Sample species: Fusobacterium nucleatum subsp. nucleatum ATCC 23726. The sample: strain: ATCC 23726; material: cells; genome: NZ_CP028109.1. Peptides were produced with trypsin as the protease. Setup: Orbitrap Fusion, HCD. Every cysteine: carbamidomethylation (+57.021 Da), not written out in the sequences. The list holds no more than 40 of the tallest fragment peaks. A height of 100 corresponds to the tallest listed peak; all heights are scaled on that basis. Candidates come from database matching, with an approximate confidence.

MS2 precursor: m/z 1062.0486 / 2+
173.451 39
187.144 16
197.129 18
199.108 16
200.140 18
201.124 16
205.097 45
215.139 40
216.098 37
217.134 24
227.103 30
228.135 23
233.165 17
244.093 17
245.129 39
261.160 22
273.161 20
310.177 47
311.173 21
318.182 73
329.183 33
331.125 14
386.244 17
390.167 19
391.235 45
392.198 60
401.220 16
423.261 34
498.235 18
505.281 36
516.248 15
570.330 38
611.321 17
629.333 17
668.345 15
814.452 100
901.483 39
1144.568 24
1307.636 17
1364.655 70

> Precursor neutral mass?
Using (m/z − 1.00728) × 2, the mass is 2122.083 Da.

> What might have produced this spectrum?
FGILTNIGYNESPFFLYK
Reliability: 99%
Competing matches: none

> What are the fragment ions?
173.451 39 unknown
187.144 16 int. LT-28
197.129 18 int. LT-18
199.108 16 unknown
200.140 18 int. NI-28
201.124 16 unknown
205.097 45 b2
215.139 40 int. LT
216.098 37 int. TN
217.134 24 int. PF-28
227.103 30 unknown
228.135 23 int. NI
233.165 17 int. FL-28
244.093 17 int. NE
245.129 39 int. PF
261.160 22 int. FL
273.161 20 unknown
310.177 47 y2
311.173 21 int. LTN-18
318.182 73 b3
329.183 33 int. LTN
331.125 14 int. NES
386.244 17 unknown
390.167 19 unknown
391.235 45 unknown
392.198 60 int. PFF
401.220 16 unknown
423.261 34 y3
498.235 18 unknown
505.281 36 int. PFFL
516.248 15 unknown
570.330 38 y4
611.321 17 unknown
629.333 17 b6-17
668.345 15 int. PFFLY
814.452 100 y6
901.483 39 y7
1144.568 24 y9
1307.636 17 y10
1364.655 70 y11

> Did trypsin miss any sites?
No missed sites.